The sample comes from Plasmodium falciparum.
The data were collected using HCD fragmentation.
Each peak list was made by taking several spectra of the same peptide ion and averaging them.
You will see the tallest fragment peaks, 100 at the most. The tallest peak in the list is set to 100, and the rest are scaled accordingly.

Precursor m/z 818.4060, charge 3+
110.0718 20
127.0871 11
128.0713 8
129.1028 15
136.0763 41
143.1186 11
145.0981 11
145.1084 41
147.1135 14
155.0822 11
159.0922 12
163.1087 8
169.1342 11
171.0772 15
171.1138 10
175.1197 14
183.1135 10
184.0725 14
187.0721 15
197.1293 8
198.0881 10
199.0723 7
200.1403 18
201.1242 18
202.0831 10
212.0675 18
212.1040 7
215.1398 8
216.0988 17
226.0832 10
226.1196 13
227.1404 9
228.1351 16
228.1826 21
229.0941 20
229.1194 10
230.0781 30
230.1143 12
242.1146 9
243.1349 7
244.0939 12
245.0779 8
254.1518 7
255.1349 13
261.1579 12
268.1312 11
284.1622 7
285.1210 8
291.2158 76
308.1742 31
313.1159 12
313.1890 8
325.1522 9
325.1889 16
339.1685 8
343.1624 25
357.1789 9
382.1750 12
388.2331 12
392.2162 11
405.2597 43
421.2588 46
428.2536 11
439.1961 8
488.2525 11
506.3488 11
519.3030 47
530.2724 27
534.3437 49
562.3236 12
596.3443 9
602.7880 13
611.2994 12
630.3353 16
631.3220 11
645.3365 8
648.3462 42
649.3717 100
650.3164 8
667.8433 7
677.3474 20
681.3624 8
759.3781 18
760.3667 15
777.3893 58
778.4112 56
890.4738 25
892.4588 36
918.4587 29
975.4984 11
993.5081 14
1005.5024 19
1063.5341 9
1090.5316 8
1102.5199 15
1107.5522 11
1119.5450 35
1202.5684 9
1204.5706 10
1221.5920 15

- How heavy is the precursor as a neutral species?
  The value is 2452.196 Da, the product of (m/z − 1.00728) and 3.

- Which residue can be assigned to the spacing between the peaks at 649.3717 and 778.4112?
  gap=129.0395; residue=glutamate (E); residue mass=129.0426

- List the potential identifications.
  (+144.10)-YLLDENTNNINDIEENNK(+144.10)
ID confidence: almost certain, 99%

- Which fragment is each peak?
  291.2158  y1 +K(+144.10)
405.2597  y2 +N
519.3030  y3 +N
648.3462  y4 +E
777.3893  y5 +E
890.4738  y6 +I
1005.5024  y7 +D
1119.5450  y8 +N
308.1742  b1 +(+144.10)-Y
421.2588  b2 +L
534.3437  b3 +L
649.3717  b4 +D
778.4112  b5 +E
892.4588  b6 +N
993.5081  b7 +T
1107.5522  b8 +N
1221.5920  b9 +N
388.2331  y2-NH3
630.3353  y4-H2O
631.3220  y4-NH3
759.3781  y5-H2O
760.3667  y5-NH3
1102.5199  y8-NH3
975.4984  b7-H2O
1090.5316  b8-NH3
1204.5706  b9-NH3
506.3488  a3
198.0881  internal NT-H2O
200.1403  internal NI-CO
201.1242  internal LD-CO
202.0831  internal ND-CO
215.1398  internal IE-CO
216.0988  internal NT
226.0832  internal EN-H2O
228.1351  internal NI
229.0941  internal NN
229.1194  internal LD
230.0781  internal ND
243.1349  internal IE
244.0939  internal EN
245.0779  internal DE
343.1624  internal IND
136.0763  Y immonium
145.1084  intact tag

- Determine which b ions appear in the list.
  b1, b2, b3, b4, b5, b6, b7, b8 and b9.